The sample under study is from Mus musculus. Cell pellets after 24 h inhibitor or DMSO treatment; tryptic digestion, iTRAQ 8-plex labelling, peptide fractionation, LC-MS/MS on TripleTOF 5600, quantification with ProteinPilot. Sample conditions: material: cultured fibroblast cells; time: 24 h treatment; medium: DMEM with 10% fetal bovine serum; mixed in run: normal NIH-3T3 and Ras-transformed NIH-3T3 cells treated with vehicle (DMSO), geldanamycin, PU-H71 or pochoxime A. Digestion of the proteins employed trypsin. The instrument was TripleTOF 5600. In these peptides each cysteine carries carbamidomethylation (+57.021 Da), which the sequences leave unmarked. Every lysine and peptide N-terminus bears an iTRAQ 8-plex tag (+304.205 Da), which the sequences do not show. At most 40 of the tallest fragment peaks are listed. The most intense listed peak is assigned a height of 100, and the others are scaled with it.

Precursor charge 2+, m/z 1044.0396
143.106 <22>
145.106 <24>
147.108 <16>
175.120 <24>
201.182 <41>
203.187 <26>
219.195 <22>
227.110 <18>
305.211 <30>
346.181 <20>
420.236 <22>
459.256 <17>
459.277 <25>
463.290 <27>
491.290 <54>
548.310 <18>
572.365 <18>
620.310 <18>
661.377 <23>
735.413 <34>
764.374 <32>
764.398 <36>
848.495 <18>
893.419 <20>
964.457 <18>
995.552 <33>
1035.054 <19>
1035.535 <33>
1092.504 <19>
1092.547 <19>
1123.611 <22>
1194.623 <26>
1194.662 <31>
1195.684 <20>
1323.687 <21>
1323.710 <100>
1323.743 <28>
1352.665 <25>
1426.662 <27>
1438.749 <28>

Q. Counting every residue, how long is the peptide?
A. Peptide length = 15 residues.

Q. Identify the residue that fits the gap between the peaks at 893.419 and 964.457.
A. Spacing 71.038 -> alanine (A), residue mass 71.037.

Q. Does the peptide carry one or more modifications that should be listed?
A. None.

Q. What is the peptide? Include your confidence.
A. WGTDEAQFIYILGNR
Conf.: firm, 99%

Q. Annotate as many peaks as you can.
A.
175.120,y1
305.211,tag ion
346.181,y3
463.290,a1
491.290,b1
548.310,b2
735.413,y6
764.398,b4
848.495,y7
893.419,b5
964.457,b6
995.552,y8
1035.054,prec-18^2
1035.535,prec-17^2
1092.547,b7
1123.611,y9
1194.662,y10
1323.710,y11
1352.665,b9
1438.749,y12

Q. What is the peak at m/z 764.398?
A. For m/z 764.398, the assignment is b4: the first 4 residues (WGTD), charge 1+.

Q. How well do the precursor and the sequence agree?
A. Calculated m/z: 1044.0468; error: -6.9 ppm.

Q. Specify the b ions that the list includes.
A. b1, b2, b4, b5, b6, b7 and b9.

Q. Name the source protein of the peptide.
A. Annexin A6 (Anxa6, P14824), residues 192 to 206; it is shared, with other genes numbering 1.